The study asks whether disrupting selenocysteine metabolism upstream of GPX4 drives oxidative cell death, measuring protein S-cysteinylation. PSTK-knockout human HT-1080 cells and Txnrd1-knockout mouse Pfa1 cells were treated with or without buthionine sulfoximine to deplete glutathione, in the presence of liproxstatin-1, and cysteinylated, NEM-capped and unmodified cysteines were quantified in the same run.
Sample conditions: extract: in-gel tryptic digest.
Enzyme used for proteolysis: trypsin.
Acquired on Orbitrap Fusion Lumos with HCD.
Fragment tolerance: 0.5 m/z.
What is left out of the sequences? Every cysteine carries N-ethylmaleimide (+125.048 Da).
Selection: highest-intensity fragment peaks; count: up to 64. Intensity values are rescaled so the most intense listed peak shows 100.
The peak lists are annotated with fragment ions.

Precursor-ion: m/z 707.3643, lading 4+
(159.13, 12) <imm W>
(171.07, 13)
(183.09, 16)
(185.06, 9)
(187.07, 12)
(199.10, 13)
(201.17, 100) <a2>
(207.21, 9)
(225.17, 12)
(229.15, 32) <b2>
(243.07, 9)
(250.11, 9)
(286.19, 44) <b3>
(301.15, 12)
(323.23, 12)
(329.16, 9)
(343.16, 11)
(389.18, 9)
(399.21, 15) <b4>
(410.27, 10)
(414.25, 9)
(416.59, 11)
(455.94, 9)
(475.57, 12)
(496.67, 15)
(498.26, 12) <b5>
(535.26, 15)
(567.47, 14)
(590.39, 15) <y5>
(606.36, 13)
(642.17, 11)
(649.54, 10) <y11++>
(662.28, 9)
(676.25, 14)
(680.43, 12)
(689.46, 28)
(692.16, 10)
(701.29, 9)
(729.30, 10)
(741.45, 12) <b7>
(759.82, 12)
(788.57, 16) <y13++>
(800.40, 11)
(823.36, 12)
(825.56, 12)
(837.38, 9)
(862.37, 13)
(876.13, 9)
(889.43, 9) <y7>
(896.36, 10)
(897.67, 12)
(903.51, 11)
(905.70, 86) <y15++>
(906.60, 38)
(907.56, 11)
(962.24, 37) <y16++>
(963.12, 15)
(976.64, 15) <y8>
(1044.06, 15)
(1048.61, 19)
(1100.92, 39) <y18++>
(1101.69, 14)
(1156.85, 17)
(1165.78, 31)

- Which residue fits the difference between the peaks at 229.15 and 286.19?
  Subtraction gives 57.04, which matches the residue mass of glycine (G) (57.02).

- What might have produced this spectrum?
  DLGLVENYISFYDHLASLWDSLKK
Conf.: almost certain
Other possibilities: none

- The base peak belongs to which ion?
  That peak, m/z 201.17, is a2: the first 2 residues (DL), charge 1+, minus CO.

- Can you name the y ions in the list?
  y5, y7, y8, y11, y13, y15, y16 and y18.

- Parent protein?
  NFX1-type zinc finger-containing protein 1 (ZNFX1, Q9P2E3, Homo sapiens), residues 1698 to 1721.

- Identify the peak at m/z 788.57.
  It is y13++ at m/z 788.57: the last 13 residues (YDHLASLWDSLKK), charge 2+.